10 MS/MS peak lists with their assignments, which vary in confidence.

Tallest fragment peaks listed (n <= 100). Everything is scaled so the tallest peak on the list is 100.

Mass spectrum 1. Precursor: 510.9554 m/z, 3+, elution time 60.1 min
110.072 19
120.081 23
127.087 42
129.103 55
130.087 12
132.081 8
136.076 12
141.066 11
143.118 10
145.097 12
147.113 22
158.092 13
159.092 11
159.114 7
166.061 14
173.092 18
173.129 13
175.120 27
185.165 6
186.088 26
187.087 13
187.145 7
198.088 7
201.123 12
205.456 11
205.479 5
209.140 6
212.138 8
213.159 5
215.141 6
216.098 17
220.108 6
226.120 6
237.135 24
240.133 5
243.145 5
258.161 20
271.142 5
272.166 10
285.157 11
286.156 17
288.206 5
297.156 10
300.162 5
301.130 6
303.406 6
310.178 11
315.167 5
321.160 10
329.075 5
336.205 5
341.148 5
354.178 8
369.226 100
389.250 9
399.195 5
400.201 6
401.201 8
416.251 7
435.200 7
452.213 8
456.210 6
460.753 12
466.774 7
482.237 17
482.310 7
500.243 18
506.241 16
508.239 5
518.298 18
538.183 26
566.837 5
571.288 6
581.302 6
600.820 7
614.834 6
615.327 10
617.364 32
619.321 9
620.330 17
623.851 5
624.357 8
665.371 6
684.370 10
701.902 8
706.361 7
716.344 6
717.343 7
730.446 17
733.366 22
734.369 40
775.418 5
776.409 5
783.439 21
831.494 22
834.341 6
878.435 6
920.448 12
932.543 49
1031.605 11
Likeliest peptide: (+57.02)-AGVNTVTTLVENKK (0.90)
Explained intensity: 31%
From protein: Large ribosomal subunit protein eL8 (RPL7A, P62424)
Taxon: Homo sapiens
Matched peaks:
y1-H2O	129.10
y8	932.54
y5	617.36
b2	186.09
y7	831.49
y1	147.11
b5	500.24
y4	518.30
b5-H2O	482.24
y6	730.45
a2	158.09
y1-NH3	130.09
y9	1031.61
b3	285.16
b13-NH3^2	684.37
internal-VNT-H2O	297.16
y3	389.25
y13^2	701.90
y7^2	416.25
y8^2	466.77
b6-H2O	581.30
internal-VNT	315.17
y11^2	623.85
y10^2	566.84
b4	399.20
internal-GVN	271.14

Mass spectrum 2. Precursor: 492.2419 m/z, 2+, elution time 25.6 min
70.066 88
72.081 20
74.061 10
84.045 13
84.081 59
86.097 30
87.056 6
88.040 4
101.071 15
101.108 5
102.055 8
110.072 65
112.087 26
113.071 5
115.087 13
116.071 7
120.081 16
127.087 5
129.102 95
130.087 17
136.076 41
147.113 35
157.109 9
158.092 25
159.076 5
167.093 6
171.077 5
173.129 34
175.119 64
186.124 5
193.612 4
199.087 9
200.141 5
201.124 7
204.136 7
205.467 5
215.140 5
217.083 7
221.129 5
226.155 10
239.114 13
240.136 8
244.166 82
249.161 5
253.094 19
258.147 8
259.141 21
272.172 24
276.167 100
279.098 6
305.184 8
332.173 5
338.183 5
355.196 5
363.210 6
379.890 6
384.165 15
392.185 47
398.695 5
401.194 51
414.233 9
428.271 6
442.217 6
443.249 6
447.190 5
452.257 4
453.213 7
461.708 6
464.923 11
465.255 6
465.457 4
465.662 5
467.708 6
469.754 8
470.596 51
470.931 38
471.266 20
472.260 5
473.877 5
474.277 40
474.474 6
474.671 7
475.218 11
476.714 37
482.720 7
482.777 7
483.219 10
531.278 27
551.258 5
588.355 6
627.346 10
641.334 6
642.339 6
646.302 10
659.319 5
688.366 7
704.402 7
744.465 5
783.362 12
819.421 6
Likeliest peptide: TVHDPETGK (0.75)
Matched peaks:
y1-H2O	129.10
imm P	70.07
imm H	110.07
imm K-NH3	84.08
y7^2	392.19
y1	147.11
a2	173.13
y5	531.28
imm V	72.08
y1-NH3	130.09
imm E-H2O	84.05
y7	783.36
a1	74.06
y6	646.30
imm E	102.06
y3	305.18
b2	201.12
b4	453.21
y2	204.14
b3	338.18
y2-H2O	186.12
imm K	101.11
imm D	88.04

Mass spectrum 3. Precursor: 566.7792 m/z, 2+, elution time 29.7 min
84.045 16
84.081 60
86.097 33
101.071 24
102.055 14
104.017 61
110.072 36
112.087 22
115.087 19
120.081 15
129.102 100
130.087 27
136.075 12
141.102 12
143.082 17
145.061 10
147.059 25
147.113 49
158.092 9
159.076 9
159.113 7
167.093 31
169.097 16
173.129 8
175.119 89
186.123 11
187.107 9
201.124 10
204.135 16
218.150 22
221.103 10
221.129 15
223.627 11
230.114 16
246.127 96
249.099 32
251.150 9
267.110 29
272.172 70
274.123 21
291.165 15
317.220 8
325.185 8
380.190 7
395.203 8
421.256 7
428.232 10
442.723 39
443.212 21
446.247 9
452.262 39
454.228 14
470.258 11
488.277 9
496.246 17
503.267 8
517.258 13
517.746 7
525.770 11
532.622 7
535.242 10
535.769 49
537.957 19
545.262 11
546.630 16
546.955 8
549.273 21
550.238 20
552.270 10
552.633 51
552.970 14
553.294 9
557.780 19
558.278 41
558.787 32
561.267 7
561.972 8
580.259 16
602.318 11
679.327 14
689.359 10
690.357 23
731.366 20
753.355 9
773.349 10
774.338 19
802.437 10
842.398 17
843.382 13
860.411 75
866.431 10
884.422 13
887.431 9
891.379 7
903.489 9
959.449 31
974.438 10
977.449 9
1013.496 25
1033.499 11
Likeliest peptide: (+57.02)-TFHHVYSGK (0.40); TFH(+57.02)HVYSGK (0.30)
The fragments leave the site open.
Matched peaks (top candidate):
y1-H2O	129.10
imm K-NH3	84.08
y1	147.11
parent-NH3^2	558.28
imm H	110.07
y1-NH3	130.09
y6	690.36
b3	443.21
parent-H2O^2	557.78
b6	842.40
y2	204.14
b4	580.26
y3	291.17
imm F	120.08
y4	454.23
b5	679.33
imm Y	136.08
y2-H2O	186.12
a4	552.27
y5	553.29
b1	159.08
y2-NH3	187.11

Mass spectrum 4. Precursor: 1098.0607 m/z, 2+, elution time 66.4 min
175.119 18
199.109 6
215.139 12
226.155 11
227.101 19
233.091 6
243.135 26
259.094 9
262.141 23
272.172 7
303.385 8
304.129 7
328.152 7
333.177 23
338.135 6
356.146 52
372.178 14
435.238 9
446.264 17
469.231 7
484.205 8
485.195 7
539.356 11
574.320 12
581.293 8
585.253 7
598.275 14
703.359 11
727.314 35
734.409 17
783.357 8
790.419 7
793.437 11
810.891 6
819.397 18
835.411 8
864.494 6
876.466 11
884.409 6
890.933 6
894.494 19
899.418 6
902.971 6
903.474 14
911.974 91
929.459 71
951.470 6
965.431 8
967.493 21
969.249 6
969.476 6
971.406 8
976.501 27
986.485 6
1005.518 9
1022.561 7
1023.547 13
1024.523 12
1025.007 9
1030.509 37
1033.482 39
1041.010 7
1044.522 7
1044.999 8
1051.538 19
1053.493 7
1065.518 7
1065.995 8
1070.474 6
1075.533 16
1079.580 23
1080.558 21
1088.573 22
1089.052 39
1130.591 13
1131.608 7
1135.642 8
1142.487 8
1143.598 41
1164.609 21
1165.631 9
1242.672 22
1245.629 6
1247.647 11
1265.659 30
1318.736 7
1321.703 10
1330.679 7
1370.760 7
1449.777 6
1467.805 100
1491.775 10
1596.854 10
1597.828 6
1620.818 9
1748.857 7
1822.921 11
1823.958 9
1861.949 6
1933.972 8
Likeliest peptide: LEEPEEPKVLTPEEQLADK via the M+1 peak (0.99)
Explained intensity: 68%
From protein: Eukaryotic translation initiation factor 3 subunit J (EIF3J, O75822)
Taxon: Homo sapiens
Matched peaks:
y13	1467.81
y16^2	911.97
y8	929.46
internal-EEP	356.15
y10	1143.60
parent-NH3^2	1089.05
y9	1030.51
b6	727.31
b11	1265.66
y17^2	976.50
b2	243.14
y2	262.14
y3	333.18
parent-H2O^2	1088.57
y11	1242.67
b10	1164.61
y17-H2O^2	967.49
b9	1051.54
internal-EP	227.10
y4	446.26
y13^2	734.41
b5	598.28
y16-NH3^2	903.47
b3	372.18
y5	574.32
b18^2	1024.52
a2	215.14
internal-PKVLT	539.36
internal-PK	226.16
b11-H2O	1247.65
y16	1822.92
y6	703.36
b13	1491.78
y14	1596.85
b14	1620.82
internal-EE	259.09
y17-H2O	1933.97
internal-PEEPK	581.29
internal-PEEQ	484.21
y14-NH3^2	790.42
b15	1748.86
b4	469.23
internal-TPE	328.15
y12	1370.76
y18^2	1041.01
b16	1861.95
internal-EEP-H2O	338.14
y13-H2O	1449.78
internal-TP	199.11
y16-H2O^2	902.97
b14^2	810.89

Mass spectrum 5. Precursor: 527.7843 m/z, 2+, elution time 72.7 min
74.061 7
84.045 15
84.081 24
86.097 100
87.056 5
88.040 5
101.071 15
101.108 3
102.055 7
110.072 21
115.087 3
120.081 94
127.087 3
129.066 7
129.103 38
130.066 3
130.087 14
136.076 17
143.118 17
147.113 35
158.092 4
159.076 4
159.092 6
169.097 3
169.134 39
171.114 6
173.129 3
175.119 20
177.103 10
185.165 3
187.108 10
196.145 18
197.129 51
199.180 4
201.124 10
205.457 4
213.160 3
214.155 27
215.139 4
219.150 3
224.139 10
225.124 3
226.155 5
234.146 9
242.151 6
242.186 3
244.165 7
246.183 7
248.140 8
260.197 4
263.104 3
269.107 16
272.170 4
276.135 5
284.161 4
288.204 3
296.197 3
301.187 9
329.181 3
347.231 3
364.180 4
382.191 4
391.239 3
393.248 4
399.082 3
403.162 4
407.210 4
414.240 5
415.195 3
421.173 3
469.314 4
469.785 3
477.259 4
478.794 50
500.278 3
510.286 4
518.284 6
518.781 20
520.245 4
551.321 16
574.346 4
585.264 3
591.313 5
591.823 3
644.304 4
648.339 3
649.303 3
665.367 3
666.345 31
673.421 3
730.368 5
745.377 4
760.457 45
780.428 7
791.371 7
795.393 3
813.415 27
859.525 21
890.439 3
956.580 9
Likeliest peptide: unknown

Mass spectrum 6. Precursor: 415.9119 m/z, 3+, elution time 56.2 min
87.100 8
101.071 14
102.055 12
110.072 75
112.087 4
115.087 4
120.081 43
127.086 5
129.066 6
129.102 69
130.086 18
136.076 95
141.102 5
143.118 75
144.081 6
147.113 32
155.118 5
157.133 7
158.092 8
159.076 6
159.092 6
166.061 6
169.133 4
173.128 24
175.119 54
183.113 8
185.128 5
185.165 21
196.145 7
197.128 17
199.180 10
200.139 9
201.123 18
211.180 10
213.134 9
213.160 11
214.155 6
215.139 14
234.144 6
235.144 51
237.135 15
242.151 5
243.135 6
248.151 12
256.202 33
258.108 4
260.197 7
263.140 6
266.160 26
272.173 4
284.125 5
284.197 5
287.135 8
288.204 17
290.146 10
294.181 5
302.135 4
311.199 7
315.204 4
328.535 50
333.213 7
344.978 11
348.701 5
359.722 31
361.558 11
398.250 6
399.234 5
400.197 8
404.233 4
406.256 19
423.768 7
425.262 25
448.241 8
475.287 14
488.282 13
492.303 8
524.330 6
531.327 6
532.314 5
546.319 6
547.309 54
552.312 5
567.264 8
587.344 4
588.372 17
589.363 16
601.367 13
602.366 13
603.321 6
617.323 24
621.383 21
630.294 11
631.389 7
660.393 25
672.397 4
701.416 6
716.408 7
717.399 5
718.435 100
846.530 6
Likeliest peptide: YVHKPPVHIR (0.99)
Explained intensity: 39%
From protein: FACT complex subunit SSRP1 (SSRP1, Q08945)
Taxon: Homo sapiens
Matched peaks:
y6	718.44
imm Y	136.08
imm H	110.07
y1	175.12
a2	235.14
y8^3	328.54
y6^2	359.72
y3	425.26
y5	621.38
y2	288.20
y9^3	361.56
y3^2	213.13
y8^2	492.30
b3	400.20
y1-NH3	158.09
y7^2	423.77
y5^2	311.20
y6-NH3	701.42
b2	263.14
y4	524.33
y7	846.53
internal-PPV	294.18
imm R-NH3	112.09

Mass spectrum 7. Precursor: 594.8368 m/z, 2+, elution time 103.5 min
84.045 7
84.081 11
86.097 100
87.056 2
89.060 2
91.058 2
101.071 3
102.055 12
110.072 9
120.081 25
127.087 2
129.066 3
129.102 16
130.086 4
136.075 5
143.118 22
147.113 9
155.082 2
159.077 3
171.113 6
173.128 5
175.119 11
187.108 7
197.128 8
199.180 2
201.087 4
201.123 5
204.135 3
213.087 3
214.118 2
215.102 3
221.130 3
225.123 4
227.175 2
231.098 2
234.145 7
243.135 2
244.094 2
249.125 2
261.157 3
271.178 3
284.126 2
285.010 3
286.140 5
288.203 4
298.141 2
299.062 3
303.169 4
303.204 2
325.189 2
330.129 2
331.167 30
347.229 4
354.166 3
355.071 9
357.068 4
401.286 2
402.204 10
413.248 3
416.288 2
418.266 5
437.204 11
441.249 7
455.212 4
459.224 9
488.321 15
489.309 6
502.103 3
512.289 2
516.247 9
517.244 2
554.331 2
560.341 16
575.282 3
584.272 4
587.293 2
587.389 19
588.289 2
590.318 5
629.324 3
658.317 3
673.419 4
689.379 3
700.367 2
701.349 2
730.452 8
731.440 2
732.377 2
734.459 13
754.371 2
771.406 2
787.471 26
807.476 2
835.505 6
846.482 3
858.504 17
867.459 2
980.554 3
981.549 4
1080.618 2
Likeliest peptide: (-18.01)-EIETFVSLLR (0.70)
Matched peaks:
imm L/I	86.10
imm F	120.08
y5	587.39
y4	488.32
y6	734.46
imm E	102.06
b4-H2O	437.20
y1	175.12
a2	197.13
a1	84.05
y7	835.51
b4	455.21
b2	225.12
y2	288.20
b5-H2O	584.27
y2-NH3	271.18
b3	354.17
y3	401.29
b6	701.35

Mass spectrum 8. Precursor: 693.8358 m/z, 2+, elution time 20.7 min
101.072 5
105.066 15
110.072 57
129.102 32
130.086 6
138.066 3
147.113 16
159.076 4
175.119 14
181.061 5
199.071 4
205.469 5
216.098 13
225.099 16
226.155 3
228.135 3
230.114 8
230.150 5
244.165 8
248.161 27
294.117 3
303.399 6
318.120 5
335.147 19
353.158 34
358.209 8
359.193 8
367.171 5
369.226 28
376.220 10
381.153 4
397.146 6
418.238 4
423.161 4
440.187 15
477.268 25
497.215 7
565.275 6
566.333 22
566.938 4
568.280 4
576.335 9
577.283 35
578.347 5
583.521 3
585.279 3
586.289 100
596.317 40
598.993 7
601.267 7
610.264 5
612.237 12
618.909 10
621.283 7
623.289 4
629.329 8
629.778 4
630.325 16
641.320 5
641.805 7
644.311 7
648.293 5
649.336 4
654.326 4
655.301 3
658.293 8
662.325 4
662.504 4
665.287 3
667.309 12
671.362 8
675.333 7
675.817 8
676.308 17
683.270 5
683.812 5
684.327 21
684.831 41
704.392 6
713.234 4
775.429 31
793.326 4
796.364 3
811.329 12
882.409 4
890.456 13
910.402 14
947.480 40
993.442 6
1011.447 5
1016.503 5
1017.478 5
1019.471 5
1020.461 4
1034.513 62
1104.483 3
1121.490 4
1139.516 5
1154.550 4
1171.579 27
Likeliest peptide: SQHSGN(+0.98)AQVTQTK (0.99)
Explained intensity: 66%
From protein: ATP-dependent RNA helicase DDX1 (DDX1, Q92499)
Taxon: Homo sapiens
Matched peaks:
y11^2	586.29
y10	1034.51
imm H	110.07
parent-H2O^2	684.83
y9	947.48
y11-H2O^2	577.28
b3	353.16
y1-H2O	129.10
y7	775.43
y11	1171.58
y2	248.16
y4	477.27
b3-H2O	335.15
y1	147.11
internal-HS	225.10
b4	440.19
b9	910.40
b2	216.10
y8	890.46
b6	612.24
b8	811.33
y3	376.22
y5	576.34
y3-H2O	358.21
internal-TQ	230.11
y3-NH3	359.19
b5	497.22
y12-NH3^2	641.81
y1-NH3	130.09
internal-HSGN(+0.98)	397.15
b10-H2O	993.44
y6	704.39
b10	1011.45
y2-H2O	230.15
b7	683.27
imm Q	101.07
y10-NH3	1017.48
b11	1139.52
y12-H2O^2	641.32
y10-H2O	1016.50
a9	882.41
b8-H2O	793.33
b4-NH3	423.16
b2-NH3	199.07
b11-H2O	1121.49
y11-NH3	1154.55
internal-QV	228.14

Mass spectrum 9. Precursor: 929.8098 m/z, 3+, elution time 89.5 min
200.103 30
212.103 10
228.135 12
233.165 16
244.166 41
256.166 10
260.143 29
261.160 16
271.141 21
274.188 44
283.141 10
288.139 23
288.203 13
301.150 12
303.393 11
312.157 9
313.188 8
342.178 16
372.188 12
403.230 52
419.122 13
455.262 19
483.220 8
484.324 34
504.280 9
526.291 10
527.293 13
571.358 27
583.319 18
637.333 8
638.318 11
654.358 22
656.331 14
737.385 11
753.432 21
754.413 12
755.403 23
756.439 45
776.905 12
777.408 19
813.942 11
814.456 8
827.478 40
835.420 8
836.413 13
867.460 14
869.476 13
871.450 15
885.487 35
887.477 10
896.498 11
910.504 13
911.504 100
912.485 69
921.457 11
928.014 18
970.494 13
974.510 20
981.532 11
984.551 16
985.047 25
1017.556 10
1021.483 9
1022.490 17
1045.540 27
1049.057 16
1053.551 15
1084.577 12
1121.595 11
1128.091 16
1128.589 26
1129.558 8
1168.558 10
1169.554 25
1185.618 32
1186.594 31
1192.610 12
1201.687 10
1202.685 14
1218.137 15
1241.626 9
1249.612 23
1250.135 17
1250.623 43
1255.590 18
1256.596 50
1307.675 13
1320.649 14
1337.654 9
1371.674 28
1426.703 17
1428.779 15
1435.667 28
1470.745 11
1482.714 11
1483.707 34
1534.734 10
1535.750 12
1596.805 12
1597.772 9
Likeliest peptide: IC(+71.04)EDSAEILDSDVLDRPLNIM(+15.99)IPK via the M+1 peak (0.99)
Explained intensity: 20%
From protein: Transportin-1 (TNPO1, Q92973)
Taxon: Homo sapiens
Matched peaks:
y2	244.17
y7-NH3	827.48
y21^2	1185.62
a2	260.14
y20^2 iso1	1128.59
y17^2 iso1	985.05
b2	288.14
y16^2	928.01
y22^2	1250.14
y18^2	1049.06
y17^2	984.55
y20^2	1128.09
y15^2	871.45
y22-CH4SO^2	1218.14
b23^2	1320.65
y19^2	1084.58
y14^2	813.94
y22-NH3^2	1241.63
y4	504.28

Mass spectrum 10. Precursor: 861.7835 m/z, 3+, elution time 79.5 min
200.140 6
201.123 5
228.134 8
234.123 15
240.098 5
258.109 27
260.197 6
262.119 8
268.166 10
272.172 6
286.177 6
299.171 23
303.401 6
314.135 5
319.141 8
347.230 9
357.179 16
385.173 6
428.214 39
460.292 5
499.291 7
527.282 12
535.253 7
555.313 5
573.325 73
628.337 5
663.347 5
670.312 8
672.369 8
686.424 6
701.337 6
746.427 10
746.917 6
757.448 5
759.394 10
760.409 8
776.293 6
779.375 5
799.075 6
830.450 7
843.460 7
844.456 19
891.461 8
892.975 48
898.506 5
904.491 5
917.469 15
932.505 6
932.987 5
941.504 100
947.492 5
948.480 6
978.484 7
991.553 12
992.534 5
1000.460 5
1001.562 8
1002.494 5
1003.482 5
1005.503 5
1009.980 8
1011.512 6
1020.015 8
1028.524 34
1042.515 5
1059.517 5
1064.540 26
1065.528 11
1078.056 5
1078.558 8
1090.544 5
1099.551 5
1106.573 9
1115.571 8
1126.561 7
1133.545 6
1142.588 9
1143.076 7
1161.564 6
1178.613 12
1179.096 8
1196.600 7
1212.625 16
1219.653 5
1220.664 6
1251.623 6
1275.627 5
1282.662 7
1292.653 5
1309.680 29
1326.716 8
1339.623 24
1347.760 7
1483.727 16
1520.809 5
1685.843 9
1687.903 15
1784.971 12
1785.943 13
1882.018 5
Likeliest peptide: AVQEVC(+71.04)PPPAGDKLDSFAIPESLK via the M+1 peak (0.99)
Explained intensity: 54%
From protein: ATP-dependent DNA helicase DDX31 (DDX31, Q9H8H2)
Taxon: Homo sapiens
Matched peaks:
y18^2	941.50
y5	573.33
y17^2	892.98
b4	428.21
y19^2	1028.52
internal-QE	258.11
b3	299.17
y16^2	844.46
internal-VQE	357.18
y16	1687.90
b5	527.28
y17	1784.97
y9	991.55
y10	1106.57
y21^2	1142.59
y3	347.23
internal-VQ	228.13
y19-NH3^2	1020.02
y20^2 iso1	1078.56
y14^2	760.41
a5	499.29
internal-PPPAGD	535.25
y12	1347.76
y2	260.20
y18-H2O^2	932.51
y11 iso1	1220.66
b6	701.34
internal-VQ-CO	200.14
y11	1219.65
y18-NH3^2	932.99
y5-H2O	555.31
internal-PES	314.14
y20^2	1078.06
y7	757.45
b19^2	1005.50
y18	1882.02
internal-SL	201.12
internal-QE-H2O	240.10

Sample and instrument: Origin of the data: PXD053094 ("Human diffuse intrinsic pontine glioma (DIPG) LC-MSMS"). Sample species: Homo sapiens. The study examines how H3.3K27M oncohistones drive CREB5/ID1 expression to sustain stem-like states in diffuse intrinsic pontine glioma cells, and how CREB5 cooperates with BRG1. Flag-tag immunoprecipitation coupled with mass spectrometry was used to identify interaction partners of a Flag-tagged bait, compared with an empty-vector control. The sample: material: anti-Flag immunoprecipitate from whole-cell lysate; extract: Flag affinity pull-down, SDS-PAGE gel bands. The peptides come from proteins digested with trypsin. Spectra from Q Exactive HF, fragmentation method HCD.